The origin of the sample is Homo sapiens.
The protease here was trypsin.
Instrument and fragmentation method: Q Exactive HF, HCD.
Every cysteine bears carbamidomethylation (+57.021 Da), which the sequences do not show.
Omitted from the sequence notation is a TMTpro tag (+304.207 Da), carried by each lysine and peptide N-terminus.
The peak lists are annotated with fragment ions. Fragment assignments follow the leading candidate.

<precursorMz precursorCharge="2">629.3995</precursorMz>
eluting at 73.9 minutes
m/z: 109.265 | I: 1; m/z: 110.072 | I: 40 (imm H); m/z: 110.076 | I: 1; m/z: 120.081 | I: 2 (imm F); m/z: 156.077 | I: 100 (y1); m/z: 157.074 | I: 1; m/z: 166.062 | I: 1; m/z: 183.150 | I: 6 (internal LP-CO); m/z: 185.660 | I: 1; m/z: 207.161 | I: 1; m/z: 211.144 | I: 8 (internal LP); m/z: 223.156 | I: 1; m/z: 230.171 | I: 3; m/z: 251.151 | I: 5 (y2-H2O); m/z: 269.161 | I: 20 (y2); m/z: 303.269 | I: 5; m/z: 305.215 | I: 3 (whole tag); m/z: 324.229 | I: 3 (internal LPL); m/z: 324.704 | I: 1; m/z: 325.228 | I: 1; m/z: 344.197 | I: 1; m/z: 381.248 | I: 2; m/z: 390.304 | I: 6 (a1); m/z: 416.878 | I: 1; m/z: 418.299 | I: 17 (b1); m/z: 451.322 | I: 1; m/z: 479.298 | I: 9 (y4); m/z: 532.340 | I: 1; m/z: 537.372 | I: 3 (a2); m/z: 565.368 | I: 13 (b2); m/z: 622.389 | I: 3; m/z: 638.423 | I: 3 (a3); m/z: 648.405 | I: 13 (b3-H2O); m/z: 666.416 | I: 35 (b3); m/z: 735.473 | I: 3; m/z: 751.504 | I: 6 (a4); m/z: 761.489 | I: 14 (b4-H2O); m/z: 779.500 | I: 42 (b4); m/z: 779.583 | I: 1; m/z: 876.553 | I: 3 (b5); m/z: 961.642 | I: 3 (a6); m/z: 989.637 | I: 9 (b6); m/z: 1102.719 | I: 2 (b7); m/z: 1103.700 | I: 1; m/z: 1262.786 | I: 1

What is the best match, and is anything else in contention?
1. LFTLPLLH (0.99)